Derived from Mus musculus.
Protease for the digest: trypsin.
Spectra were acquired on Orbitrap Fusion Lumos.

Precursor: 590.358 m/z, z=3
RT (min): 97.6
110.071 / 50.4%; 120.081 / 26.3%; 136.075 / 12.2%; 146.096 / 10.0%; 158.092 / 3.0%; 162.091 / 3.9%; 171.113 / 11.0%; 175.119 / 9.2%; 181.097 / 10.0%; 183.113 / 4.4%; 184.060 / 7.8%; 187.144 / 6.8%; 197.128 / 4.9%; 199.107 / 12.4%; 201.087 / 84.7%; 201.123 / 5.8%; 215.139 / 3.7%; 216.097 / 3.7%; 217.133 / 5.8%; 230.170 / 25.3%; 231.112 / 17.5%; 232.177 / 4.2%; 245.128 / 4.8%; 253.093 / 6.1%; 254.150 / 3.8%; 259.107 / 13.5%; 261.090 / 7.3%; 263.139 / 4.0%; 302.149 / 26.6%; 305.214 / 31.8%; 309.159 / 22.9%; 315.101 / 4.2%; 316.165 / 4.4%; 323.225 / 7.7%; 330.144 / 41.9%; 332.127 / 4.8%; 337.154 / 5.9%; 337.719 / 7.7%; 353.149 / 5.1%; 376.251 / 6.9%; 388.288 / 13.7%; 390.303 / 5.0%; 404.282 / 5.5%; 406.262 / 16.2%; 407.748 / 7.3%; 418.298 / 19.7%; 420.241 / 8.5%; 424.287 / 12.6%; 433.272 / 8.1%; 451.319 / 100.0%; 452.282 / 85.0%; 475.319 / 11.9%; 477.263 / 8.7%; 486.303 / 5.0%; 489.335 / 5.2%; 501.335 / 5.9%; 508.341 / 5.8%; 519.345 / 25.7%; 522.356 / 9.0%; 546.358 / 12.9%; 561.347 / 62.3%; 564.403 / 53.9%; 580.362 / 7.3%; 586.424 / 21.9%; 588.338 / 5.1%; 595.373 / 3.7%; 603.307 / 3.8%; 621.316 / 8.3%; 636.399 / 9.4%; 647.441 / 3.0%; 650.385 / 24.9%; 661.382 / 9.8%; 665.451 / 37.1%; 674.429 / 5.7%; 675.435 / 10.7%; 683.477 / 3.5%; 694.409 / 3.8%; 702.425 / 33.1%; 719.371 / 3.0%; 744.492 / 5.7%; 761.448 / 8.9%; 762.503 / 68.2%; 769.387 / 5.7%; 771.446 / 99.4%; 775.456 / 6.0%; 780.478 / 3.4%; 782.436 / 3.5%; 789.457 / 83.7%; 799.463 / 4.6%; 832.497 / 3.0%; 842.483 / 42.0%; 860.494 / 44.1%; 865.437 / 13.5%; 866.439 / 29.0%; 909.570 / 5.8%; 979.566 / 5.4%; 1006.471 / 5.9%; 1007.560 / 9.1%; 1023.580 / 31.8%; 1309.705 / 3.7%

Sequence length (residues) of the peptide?
The peptide has 10 residues.

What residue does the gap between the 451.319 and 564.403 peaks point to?
It works out to 113.084, which fits leucine or isoleucine (L/I) (residue mass 113.084).

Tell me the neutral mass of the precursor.
1768.052 Da = 3 × (m/z − 1.00728).

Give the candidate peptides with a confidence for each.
{"(tmtpro)-FHISAFPTLK(tmtpro)": 0.99}

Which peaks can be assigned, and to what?
451.319 → y1
771.446 → b4-H2O
452.282 → b1
789.457 → b4
762.503 → y4
561.347 → a2
564.403 → y2
110.071 → immonium H
860.494 → b5
842.483 → b5-H2O
665.451 → y3
702.425 → b3
305.214 → intact tag
120.081 → immonium F
650.385 → y9-H2O++
424.287 → a1
199.107 → internal PT
171.113 → internal PT-CO
181.097 → internal PT-H2O
1007.560 → b6
187.144 → internal TL-CO
201.123 → internal IS
217.133 → internal FP-CO
909.570 → y5
744.492 → y4-H2O
674.429 → a3
979.566 → a6
197.128 → internal TL-H2O
245.128 → internal FP
183.113 → internal IS-H2O
316.165 → internal AFP
215.139 → internal TL
832.497 → a5
647.441 → y3-H2O

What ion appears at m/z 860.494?
It is b5 at m/z 860.494: the first 5 residues (FHISA), charge 1+.

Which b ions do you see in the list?
b1, b3, b4, b5 and b6.

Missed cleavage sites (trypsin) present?
Count: 0.

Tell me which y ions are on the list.
y1, y2, y3, y4 and y5.